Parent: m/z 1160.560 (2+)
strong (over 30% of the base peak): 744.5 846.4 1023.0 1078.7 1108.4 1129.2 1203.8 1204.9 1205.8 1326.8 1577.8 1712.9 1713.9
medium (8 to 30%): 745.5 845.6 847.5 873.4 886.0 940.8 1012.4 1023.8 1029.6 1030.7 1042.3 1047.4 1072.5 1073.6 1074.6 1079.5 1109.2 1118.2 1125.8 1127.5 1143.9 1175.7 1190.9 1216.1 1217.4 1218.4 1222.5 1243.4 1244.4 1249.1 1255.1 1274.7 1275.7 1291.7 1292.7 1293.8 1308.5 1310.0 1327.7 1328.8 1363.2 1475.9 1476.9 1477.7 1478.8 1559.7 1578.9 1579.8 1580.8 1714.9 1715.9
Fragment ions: 744.5 y7 | 845.6 y8 | 1578.9 y14 | 1475.9 b13 | 1175.7 b10-NH3 | 1274.7 b11-NH3 | 1029.6 b9 or y10 | 1291.7 b11 or y12 | 745.5 y7 isotope | 1275.7 b11-NH3 isotope
Call: LDQN[+0.9840]GNVTWYVALTPEQADGK - very low or LDQNGN[+0.9840]VTWYVALTPEQADGK - very low
Precursor neutral mass: 2319.105 Da

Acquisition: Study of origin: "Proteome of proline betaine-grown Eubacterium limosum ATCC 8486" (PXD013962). This one is from Eubacterium limosum. Recorded for this sample: strain: ATCC 8486; material: cells; medium: defined medium with 50 mM proline betaine; treatment: growth substrate proline betaine. Protein cleavage by trypsin. The spectra were recorded on Orbitrap Fusion. MS2 resolution: low (0.5 m/z tolerance).